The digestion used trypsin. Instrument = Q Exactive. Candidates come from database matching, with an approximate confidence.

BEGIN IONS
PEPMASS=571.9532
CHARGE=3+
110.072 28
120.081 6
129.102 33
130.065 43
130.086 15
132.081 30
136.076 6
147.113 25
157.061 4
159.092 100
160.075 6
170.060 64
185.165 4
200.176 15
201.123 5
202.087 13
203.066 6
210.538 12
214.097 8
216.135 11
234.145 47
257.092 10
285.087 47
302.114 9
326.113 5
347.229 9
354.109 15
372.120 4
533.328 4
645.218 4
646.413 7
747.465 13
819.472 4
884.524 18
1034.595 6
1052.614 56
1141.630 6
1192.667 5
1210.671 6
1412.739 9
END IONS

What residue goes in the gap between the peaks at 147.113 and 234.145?
The step is 87.032; serine (S) has residue mass 87.032 and matches it.

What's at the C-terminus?
Lysine, i.e. K.

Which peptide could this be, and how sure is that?
WDSDGTPAHTLSVISK
Probability correct: 99%

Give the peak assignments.
H immonium (110.072) | y1-H2O (129.102) | y1-NH3 (130.086) | y1 (147.113) | W immonium (159.092) | int. LS (201.123) | int. DS (203.066) | y2-H2O (216.135) | y2 (234.145) | b2 (302.114) | y3 (347.229) | y5 (533.328) | y6 (646.413) | y7 (747.465) | y8 (884.524) | y10-H2O (1034.595) | y10 (1052.614) | y12-H2O (1192.667) | y12 (1210.671) | y14 (1412.739)

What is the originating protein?
Thymidylate synthase 1 (thyA1, P0CI79), residues 31 to 46.

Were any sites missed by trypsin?
Missed cleavages: none.

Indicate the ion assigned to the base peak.
mz=159.092; ion=W immonium; description=the immonium ion of tryptophan